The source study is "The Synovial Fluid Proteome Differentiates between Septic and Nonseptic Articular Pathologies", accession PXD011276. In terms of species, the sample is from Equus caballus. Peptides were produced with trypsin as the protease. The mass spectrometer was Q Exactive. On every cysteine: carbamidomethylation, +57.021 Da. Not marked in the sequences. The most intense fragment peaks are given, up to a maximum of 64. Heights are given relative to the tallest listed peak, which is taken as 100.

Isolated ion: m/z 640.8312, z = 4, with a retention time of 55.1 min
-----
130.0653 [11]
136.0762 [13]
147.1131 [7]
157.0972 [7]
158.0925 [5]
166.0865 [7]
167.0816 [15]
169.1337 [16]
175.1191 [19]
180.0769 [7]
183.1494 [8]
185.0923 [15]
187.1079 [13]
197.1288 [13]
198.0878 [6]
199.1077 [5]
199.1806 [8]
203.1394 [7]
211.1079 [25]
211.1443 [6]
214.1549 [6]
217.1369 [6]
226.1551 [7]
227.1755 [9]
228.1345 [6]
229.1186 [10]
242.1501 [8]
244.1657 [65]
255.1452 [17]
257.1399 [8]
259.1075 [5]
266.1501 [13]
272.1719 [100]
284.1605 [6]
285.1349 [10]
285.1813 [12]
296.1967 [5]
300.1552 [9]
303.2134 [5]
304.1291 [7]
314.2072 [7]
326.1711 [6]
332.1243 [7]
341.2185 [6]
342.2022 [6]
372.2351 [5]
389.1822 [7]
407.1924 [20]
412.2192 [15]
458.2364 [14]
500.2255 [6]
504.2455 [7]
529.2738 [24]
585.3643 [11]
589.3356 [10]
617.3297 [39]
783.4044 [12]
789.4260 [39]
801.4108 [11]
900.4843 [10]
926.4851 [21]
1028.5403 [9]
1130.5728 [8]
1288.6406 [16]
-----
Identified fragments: immonium Y (136.0762); internal PS-CO (157.0972); y1-NH3 (158.0925); internal PS-H2O (167.0816); y1 (175.1191); internal PI-CO (183.1494); internal PS (185.0923); internal SV (187.1079); internal PI (211.1443); internal QL-CO (214.1549); internal VQ (228.1345); internal QL (242.1501); y2-NH3 (255.1452); internal FH-CO (257.1399); internal PSV-H2O (266.1501); y2 (272.1719); internal PSV (284.1605); internal FH (285.1349); internal DPI (326.1711); internal VQL (341.2185); b3-H2O (389.1822); b3 (407.1924); internal PSVQ (412.2192); y4 (458.2364); b4 (504.2455); y5 (529.2738); a5 (589.3356); b5 (617.3297); b7-H2O (783.4044); y7 (789.4260); b7 (801.4108); b8 (900.4843); y8 (926.4851); b9 (1028.5403); y10 (1130.5728); y12 (1288.6406)
Assignment: KYDPIPSVQLMGTGFHFLAGEPR
Reliability: high
Also possible: none
Modifications: none
Elemental formula: C118H178N30O32S
Calculated mass: 2559.2944 Da
Bond coverage: 14 of 22
Protein: Complement component C6 (C6, A0A5F5PZ48)
Location: 203-225
Organism: Equus caballus